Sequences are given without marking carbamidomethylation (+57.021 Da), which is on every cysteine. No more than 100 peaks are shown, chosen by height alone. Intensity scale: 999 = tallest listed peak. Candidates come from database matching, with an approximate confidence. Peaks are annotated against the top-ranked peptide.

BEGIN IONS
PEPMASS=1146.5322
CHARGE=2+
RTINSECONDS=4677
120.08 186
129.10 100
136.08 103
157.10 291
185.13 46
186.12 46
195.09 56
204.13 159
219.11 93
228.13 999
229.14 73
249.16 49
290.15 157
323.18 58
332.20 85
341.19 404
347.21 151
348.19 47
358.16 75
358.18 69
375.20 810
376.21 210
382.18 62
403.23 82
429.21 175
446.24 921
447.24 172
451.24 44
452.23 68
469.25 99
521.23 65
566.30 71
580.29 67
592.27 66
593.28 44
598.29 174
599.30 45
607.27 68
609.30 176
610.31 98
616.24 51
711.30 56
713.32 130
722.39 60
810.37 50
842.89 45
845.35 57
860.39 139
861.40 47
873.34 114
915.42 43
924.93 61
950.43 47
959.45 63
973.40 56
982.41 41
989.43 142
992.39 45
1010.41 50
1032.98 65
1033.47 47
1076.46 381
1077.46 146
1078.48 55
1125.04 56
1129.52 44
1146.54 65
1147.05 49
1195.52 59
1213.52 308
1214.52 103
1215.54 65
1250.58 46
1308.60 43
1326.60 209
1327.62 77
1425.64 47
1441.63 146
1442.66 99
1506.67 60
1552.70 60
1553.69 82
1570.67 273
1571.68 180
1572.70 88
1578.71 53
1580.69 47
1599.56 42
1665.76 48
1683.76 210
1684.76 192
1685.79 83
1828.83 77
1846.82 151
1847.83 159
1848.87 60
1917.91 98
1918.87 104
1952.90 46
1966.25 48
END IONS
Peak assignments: 120.08 is immonium F, 129.10 is a1+, 136.08 is immonium Y, 157.10 is b1+, 186.12 is y2-H2O+, 195.09 is int HG, 204.13 is y2+, 219.11 is int AF, 228.13 is b2+, 229.14 is b2+ M+1, 290.15 is int AFA, 323.18 is y3-H2O+, 341.19 is y3+, 347.21 is a3+, 348.19 is int AYL, 358.16 is int LED, 375.20 is b3+, 376.21 is b3+ M+1, 382.18 is int FAY, 446.24 is b4+, 447.24 is b4+ M+1, 451.24 is y4-H2O+, 452.23 is y4-NH3+, 469.25 is y4+, 521.23 is int YLED, 580.29 is y5-H2O+, 598.29 is y5+, 599.30 is y5+ M+1, 607.27 is y10++, 609.30 is b5+, 610.31 is b5+ M+1, 713.32 is y6+, 722.39 is b6+, 860.39 is y7+, 861.40 is y7+ M+1, 950.43 is y16-H2O++, 989.43 is y8+, 1032.98 is y17++, 1033.47 is y17++ M+1, 1076.46 is y9+, 1077.46 is y9+ M+1, 1195.52 is y10-H2O+, 1213.52 is y10+, 1214.52 is y10+ M+1, 1308.60 is y11-H2O+, 1326.60 is y11+, 1441.63 is y12+, 1570.67 is y13+, 1571.68 is y13+ M+1, 1665.76 is y14-H2O+, 1683.76 is y14+, 1684.76 is y14+ M+1, 1846.82 is y15+, 1847.83 is y15+ M+1
ID: [Carbamyl]-LAFAYLEDLHSEFDEQHGK (0.99)
PTMs: carbamylation on the N-terminus
Formula: C103H146N26O34
Calculated mass: 2291.0495 Da
Error: +0.2 ppm
Explained intensity: 76%
Bond coverage: 17 of 18
Stretches of unproven order: G18-K19

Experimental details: The sample was prepared from Homo sapiens. Recorded for this sample: clinical group: histologically normal; time: adult; material: monocytes; extract: basic reversed-phase peptide fractionation; method: basic reversed-phase fractionation, LTQ Orbitrap Elite; fraction: 15. Protein cleavage by trypsin. Fragmented using HCD.